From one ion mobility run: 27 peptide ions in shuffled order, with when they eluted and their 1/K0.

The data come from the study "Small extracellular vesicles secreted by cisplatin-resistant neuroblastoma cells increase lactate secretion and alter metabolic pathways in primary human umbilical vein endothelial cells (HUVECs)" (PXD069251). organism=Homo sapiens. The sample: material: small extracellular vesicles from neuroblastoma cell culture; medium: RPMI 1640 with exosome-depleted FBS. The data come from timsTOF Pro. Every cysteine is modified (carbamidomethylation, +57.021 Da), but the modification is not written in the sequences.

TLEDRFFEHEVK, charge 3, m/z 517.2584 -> 1/K0 0.795, RT 24.0 min
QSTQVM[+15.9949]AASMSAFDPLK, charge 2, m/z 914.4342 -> 1/K0 1.118, RT 37.3 min
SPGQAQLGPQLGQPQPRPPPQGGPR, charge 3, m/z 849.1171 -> 1/K0 0.941, RT 22.1 min
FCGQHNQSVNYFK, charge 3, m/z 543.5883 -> 1/K0 0.835, RT 16.6 min
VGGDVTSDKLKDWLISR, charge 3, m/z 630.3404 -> 1/K0 0.887, RT 34.1 min
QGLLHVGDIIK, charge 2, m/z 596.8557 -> 1/K0 0.916, RT 31.9 min
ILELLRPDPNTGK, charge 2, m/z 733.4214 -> 1/K0 1.024, RT 29.2 min
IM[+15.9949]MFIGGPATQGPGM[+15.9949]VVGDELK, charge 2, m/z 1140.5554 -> 1/K0 1.239, RT 43.4 min
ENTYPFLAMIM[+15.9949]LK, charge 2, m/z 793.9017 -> 1/K0 1.051, RT 54.3 min
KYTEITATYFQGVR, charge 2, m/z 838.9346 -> 1/K0 1.065, RT 29.1 min
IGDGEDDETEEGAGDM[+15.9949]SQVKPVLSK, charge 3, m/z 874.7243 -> 1/K0 0.960, RT 20.9 min
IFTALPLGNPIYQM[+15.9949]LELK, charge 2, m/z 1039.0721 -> 1/K0 1.208, RT 54.4 min
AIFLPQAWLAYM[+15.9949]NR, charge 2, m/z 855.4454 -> 1/K0 1.086, RT 50.5 min
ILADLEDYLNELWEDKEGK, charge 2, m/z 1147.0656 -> 1/K0 1.292, RT 55.5 min
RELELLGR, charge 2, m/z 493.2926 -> 1/K0 0.837, RT 20.3 min
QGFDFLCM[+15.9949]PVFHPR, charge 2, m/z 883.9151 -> 1/K0 1.112, RT 41.5 min
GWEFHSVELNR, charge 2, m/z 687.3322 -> 1/K0 0.983, RT 28.7 min
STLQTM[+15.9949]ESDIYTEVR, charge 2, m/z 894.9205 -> 1/K0 1.108, RT 28.8 min
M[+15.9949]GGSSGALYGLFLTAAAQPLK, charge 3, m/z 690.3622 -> 1/K0 0.974, RT 53.2 min
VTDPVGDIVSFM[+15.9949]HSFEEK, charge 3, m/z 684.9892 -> 1/K0 0.906, RT 44.5 min
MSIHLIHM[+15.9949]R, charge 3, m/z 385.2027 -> 1/K0 0.716, RT 15.2 min
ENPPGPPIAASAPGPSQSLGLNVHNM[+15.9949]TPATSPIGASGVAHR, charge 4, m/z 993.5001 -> 1/K0 1.136, RT 33.7 min
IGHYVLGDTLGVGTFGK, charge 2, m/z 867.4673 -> 1/K0 1.101, RT 36.7 min
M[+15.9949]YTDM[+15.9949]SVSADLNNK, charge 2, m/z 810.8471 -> 1/K0 1.031, RT 19.5 min
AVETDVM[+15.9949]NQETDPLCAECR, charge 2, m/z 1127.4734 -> 1/K0 1.189, RT 26.2 min
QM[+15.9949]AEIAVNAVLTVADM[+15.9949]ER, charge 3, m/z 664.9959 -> 1/K0 0.978, RT 43.3 min
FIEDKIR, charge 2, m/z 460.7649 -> 1/K0 0.815, RT 22.4 min